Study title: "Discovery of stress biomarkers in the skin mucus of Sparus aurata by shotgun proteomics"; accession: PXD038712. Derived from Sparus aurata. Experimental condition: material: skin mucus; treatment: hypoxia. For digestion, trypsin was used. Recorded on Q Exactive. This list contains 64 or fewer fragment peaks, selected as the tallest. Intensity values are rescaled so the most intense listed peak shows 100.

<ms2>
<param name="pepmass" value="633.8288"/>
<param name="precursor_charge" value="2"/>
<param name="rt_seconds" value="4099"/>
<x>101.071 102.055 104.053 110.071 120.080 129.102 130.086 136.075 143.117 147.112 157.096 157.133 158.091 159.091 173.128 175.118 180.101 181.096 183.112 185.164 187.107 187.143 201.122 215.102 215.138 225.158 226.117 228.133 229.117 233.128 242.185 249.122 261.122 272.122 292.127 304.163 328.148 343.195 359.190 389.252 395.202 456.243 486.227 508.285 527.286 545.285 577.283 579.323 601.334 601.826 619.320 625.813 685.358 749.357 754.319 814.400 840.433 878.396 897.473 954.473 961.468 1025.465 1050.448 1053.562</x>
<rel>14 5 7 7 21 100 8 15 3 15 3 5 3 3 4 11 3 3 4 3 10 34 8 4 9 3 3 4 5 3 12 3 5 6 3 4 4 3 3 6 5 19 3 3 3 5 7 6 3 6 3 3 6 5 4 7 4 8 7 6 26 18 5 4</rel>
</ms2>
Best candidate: LAQNNFALGYR (confidence 0.90)
Elemental formula: C57H87N17O16; Calculated monoisotopic mass: 1265.6517 Da; Error: -6.8 ppm; Explained intensity: 19%; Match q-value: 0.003; Organism: Sparus aurata; Neutral mass: 1265.643 Da
Ion assignments:
- 101.071: imm(Q)
- 120.080: imm(F)
- 136.075: imm(Y)
- 157.133: a2+
- 158.091: y1-NH3+
- 175.118: y1+
- 395.202: y3+
- 508.285: y4+
- 577.283: y10++
- 579.323: y5+
- 840.433: y7+
- 954.473: y8+
Probable second peptide in the scan: LKFENELAM[+15.9949]R, 2+, precursor 633.83. Ions: b2+ 242.185, b3+ 389.252, y6+ 749.357, y7+ 878.396, y8+ 1025.465